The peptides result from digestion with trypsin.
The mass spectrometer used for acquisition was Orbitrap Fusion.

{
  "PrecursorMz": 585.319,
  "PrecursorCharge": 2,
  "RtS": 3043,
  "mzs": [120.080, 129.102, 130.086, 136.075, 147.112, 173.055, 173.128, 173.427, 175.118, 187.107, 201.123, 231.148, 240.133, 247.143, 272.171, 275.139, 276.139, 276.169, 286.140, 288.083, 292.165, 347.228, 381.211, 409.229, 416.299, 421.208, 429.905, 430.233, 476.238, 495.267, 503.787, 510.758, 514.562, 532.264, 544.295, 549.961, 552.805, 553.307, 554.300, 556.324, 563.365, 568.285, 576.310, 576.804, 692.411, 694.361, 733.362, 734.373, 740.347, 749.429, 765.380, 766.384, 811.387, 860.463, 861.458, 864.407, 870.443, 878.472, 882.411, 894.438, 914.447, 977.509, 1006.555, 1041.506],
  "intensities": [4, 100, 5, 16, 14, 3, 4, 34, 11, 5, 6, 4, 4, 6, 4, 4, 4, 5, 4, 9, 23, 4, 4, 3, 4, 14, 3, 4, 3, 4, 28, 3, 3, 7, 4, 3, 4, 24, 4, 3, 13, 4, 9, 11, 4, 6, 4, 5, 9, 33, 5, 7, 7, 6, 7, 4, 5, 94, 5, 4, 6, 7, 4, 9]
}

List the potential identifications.
YKEGEFKLR, 99%

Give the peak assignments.
120.080: imm. F; 136.075: imm. Y; 175.118: y1; 275.139: b2-NH3; 276.169: internal FK; 292.165: b2; 416.299: y3; 421.208: b3; 503.787: y8(2+); 563.365: y4; 576.310: parent-H2O(2+); 576.804: parent-NH3(2+); 692.411: y5; 749.429: y6; 860.463: y7-H2O; 878.472: y7; 977.509: b8-H2O

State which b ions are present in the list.
b2 and b3.